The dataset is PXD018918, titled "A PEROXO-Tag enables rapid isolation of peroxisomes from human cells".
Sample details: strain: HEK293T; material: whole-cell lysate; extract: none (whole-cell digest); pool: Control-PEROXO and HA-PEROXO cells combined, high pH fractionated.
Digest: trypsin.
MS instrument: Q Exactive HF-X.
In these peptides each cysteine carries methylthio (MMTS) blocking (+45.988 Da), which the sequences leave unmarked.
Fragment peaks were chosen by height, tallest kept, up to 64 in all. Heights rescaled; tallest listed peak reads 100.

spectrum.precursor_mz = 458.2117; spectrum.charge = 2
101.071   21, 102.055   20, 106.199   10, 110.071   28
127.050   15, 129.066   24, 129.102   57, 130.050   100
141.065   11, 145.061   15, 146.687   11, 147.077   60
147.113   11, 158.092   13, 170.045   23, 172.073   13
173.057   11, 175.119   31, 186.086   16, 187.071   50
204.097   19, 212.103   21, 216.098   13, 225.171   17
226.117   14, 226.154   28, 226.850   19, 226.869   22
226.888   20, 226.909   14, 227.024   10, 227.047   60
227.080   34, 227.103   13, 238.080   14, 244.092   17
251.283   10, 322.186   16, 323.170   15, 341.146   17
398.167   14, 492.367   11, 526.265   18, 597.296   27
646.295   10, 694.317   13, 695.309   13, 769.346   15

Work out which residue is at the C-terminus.
Glutamine [Q].

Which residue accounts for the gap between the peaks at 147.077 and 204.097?
The two peaks differ by 57.020; this matches glycine (G), residue mass 57.021.

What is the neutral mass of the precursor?
M = (m/z − 1.00728) × 2 = 914.409 Da.

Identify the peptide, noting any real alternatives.
KPNEGADGQ, probability 0.99

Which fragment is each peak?
101.07 → immonium Q
102.06 → immonium E
129.07 → y1-H2O
130.05 → y1-NH3
147.08 → y1
186.09 → y2-H2O
187.07 → y2-NH3
204.10 → y2
226.12 → b4-H2O²⁺
226.15 → b2
244.09 → int(GAD)
322.19 → b3-H2O
323.17 → b3-NH3
341.15 → int(PNE)
398.17 → int(PNEG)
526.27 → b5
597.30 → b6
694.32 → b7-H2O
769.35 → b8

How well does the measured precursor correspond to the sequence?
Using the theoretical m/z of 458.2120, one obtains an error of -0.6 ppm.

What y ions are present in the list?
y1 and y2.

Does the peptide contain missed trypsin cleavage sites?
No missed cleavages.

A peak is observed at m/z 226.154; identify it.
That peak, m/z 226.154, is b2: the first 2 residues (KP), charge 1+.